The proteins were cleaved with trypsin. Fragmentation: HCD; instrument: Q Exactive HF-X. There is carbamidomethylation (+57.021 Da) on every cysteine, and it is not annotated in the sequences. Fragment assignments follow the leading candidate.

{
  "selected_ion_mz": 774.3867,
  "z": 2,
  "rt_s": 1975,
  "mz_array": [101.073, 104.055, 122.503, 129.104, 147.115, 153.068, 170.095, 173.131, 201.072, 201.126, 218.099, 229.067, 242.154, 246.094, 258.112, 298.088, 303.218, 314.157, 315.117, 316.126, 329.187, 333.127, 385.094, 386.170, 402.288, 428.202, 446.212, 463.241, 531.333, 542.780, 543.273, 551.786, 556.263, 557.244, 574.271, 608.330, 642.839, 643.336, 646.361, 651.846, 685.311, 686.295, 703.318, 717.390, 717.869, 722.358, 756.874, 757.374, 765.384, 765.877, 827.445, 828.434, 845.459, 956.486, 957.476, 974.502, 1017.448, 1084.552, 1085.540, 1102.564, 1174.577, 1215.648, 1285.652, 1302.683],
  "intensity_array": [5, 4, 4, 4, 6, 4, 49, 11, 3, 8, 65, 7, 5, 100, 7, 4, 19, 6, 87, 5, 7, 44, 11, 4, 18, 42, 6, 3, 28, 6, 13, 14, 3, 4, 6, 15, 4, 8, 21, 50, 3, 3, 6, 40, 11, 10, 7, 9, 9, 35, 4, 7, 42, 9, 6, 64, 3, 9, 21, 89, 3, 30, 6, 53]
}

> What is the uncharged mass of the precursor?
It is 1546.759 Da, since (m/z − 1.00728) × 2 gives that value.

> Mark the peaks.
147.115 is y1, 303.218 is y2, 402.288 is y3, 531.333 is y4, 646.361 is y5, 845.459 is y7, 974.502 is y8, 1102.564 is y9, 551.786 is y9++, 1215.648 is y10, 608.330 is y10++, 1302.683 is y11, 651.846 is y11++, 246.094 is b2, 333.127 is b3, 446.212 is b4, 574.271 is b5, 703.318 is b6, 1017.448 is b9, 129.104 is y1-H2O, 827.445 is y7-H2O, 828.434 is y7-NH3, 956.486 is y8-H2O, 957.476 is y8-NH3, 1084.552 is y9-H2O, 1085.540 is y9-NH3, 542.780 is y9-H2O++, 543.273 is y9-NH3++, 1285.652 is y11-NH3, 642.839 is y11-H2O++, 643.336 is y11-NH3++, 229.067 is b2-NH3, 315.117 is b3-H2O, 428.202 is b4-H2O, 556.263 is b5-H2O, 557.244 is b5-NH3, 685.311 is b6-H2O, 686.295 is b6-NH3, 218.099 is a2, 765.384 is precursor-H2O++, 765.877 is precursor-NH3++, 173.131 is int. SI-CO, 201.126 is int. SI, 242.154 is int. IQ, 258.112 is int. QE, 329.187 is int. SIQ, 386.170 is int. QEQ, 101.073 is imm Q, 104.055 is imm M

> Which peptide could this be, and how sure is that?
NMSIQEQADEVRK
ID confidence: 0.99

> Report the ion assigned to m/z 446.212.
Peak at m/z 446.212, assigned b4: the first 4 residues (NMSI), charge 1+.